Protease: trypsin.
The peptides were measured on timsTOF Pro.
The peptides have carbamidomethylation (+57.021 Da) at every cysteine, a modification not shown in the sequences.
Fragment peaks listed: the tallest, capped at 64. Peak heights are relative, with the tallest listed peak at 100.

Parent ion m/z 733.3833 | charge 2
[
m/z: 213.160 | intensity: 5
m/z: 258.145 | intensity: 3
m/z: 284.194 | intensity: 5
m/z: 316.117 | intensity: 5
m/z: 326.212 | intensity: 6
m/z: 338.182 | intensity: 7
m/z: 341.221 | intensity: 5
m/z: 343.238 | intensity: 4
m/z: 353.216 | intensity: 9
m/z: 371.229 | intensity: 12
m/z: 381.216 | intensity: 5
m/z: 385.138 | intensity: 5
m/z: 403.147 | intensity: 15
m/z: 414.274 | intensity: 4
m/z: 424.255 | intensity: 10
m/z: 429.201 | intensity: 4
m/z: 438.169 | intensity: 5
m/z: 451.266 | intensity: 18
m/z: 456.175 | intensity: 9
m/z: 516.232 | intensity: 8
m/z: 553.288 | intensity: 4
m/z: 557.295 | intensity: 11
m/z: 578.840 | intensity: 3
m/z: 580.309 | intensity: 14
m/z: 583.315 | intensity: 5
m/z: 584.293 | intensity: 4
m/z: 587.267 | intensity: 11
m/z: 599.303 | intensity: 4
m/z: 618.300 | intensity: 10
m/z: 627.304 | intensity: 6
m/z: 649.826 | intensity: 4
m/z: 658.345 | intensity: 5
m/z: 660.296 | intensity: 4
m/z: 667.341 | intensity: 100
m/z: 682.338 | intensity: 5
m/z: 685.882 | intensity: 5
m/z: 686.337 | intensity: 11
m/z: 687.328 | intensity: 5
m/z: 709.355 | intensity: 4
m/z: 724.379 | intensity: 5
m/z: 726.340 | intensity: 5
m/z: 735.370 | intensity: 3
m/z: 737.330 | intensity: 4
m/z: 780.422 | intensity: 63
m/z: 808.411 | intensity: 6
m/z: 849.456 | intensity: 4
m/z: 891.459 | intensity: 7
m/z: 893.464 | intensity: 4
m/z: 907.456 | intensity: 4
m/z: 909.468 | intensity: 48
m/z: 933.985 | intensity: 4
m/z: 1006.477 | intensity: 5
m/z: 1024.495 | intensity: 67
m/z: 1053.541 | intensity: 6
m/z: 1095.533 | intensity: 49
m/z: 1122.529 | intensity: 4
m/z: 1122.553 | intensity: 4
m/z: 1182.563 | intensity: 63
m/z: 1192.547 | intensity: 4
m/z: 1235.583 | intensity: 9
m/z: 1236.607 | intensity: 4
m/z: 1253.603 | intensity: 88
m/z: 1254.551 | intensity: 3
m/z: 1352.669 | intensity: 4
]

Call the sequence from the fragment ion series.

Precursor record: m/z 733.3833 | charge 2+ | neutral mass 1464.752 Da.

From the C-terminus, the y series, with water plus one proton (19.018) as its origin:
y2 338.182: +319.164 = a gap that could be R + Y
y3 451.266: +113.084 = L/I
y4 580.309: +129.043 = E
y5 667.341: +87.032 = S
y6 780.422: +113.081 = L/I
y7 909.468: +129.046 = E
y8 1024.495: +115.027 = D
y9 1095.533: +71.038 = A
y10 1182.563: +87.030 = S
y11 1253.603: +71.040 = A
y12 1352.669: +99.066 = V
The gap from the last y ion to the whole peptide (MH+) is 113.09, which corresponds to L/I

b ions read from the N-terminal end; the starting point is a proton (1.007):
b2 213.160: +212.153 = a gap that could be L/I + V
b3 284.194: +71.034 = A
b4 371.229: +87.035 = S
b? 557.295: +186.066 = a gap that could be W, or A + D, or E + G
b? 686.337: +129.042 = E

Combined: LVASADELSEL[319.164]. These steps give only the mass of each gap. L stands for leucine or isoleucine, which have the same mass.

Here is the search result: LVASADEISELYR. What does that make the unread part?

319.164 = YR (calculated 319.164)
The whole peptide comes to 1464.746 Da, against 1464.752 measured.

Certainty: confident, 99%
Annotated peaks: b2 = 213.160; internal VAS = 258.145; b3 = 284.194; internal ADE = 316.117; y2 = 338.182; b4-H2O = 353.216; b4 = 371.229; internal SADE = 403.147; b5-H2O = 424.255; internal ADEI = 429.201; y3 = 451.266; b6 = 557.295; y4 = 580.309; y11-H2O²⁺ = 618.300; y11²⁺ = 627.304; a7 = 658.345; y5 = 667.341; b7 = 686.337; p-H2O²⁺ = 724.379; y6 = 780.422; y7-H2O = 891.459; y7 = 909.468; y8-H2O = 1006.477; y8 = 1024.495; y9 = 1095.533; y10 = 1182.563; y11-H2O = 1235.583; y11 = 1253.603; y12 = 1352.669